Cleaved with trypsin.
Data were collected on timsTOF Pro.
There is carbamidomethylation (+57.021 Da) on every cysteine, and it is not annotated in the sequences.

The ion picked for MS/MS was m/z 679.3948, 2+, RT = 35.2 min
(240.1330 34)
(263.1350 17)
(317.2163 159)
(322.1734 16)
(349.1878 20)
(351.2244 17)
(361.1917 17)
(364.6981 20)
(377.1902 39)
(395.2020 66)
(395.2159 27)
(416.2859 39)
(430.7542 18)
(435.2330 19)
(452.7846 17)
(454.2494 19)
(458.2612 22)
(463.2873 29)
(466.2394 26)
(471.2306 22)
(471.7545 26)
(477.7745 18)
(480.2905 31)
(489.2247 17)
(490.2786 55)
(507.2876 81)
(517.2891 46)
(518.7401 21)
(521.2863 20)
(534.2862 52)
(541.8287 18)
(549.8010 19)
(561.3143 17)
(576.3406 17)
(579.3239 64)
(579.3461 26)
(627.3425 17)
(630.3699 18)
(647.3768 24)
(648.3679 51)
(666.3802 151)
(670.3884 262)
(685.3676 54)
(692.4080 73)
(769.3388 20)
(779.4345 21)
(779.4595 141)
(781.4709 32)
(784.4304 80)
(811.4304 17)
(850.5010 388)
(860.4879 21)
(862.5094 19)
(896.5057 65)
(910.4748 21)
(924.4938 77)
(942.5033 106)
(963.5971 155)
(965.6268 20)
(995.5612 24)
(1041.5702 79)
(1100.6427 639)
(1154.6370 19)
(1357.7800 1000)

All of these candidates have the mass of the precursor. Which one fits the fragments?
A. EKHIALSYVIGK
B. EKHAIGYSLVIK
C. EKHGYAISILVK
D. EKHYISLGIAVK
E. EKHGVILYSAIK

Answer: A (EKHIALSYVIGK).

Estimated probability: 99%
Marked peaks: b2-H2O at 240.13, y3 at 317.22, b3-H2O at 377.19, b3 at 395.20, y4 at 416.29, b8^2 at 471.75, b4-H2O at 490.28, b9^2 at 521.29, b5-H2O at 561.31, b5 at 579.32, y5 at 579.35, y6-H2O at 648.37, y6 at 666.38, precursor-H2O^2 at 670.39, b6 at 692.41, b7 at 779.43, y7 at 779.46, y8 at 850.50, b8-H2O at 924.49, b8 at 942.50, b9 at 1041.57, y10 at 1100.64, precursor at 1357.78